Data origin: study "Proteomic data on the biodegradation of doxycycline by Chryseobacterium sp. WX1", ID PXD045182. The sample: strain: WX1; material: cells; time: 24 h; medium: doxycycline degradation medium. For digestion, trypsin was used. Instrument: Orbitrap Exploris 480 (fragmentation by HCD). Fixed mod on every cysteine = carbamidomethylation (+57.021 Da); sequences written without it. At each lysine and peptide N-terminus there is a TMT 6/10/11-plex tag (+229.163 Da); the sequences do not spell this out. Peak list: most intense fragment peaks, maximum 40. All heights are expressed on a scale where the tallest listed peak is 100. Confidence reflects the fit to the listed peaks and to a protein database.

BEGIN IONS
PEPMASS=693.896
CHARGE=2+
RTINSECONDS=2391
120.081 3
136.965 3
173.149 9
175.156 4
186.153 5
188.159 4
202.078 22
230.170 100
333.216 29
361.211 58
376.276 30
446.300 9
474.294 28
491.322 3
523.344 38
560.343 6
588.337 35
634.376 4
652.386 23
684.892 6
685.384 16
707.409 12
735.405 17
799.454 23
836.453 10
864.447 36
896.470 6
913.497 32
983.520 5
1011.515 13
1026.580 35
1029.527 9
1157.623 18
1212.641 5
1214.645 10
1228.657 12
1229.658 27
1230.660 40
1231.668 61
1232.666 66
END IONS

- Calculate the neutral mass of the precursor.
  1385.777 Da [(m/z − 1.00728) × 2].

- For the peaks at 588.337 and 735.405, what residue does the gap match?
  gap=147.068; residue=phenylalanine (F); residue mass=147.068

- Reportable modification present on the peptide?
  No.

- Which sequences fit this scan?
  MLNFEFK
Probability correct: 99%

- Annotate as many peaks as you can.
  intact tag 230.170; b1 361.211; y2 523.344; b5 864.447; y6 1026.580; b3 588.337; y5 913.497; y1 376.276; a1 333.216; b2 474.294; y3 652.386; y4 799.454; b4 735.405; prec-NH3++ 685.384; b6 1011.515; a4 707.409; a5 836.453; a2 446.300; prec-H2O++ 684.892; y5-NH3 896.470; a3 560.343; a6 983.520; y3-H2O 634.376; immonium F 120.081

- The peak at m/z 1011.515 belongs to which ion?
  The identity of the m/z 1011.515 peak is b6: the first 6 residues (MLNFEF), charge 1+.

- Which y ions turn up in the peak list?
  y1, y2, y3, y4, y5 and y6.

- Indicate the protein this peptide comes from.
  Iron-containing alcohol dehydrogenase (EU348_09480, A0A411DM07, Chryseobacterium indologenes), residues 1 to 7; number of other genes with the same peptide: 2.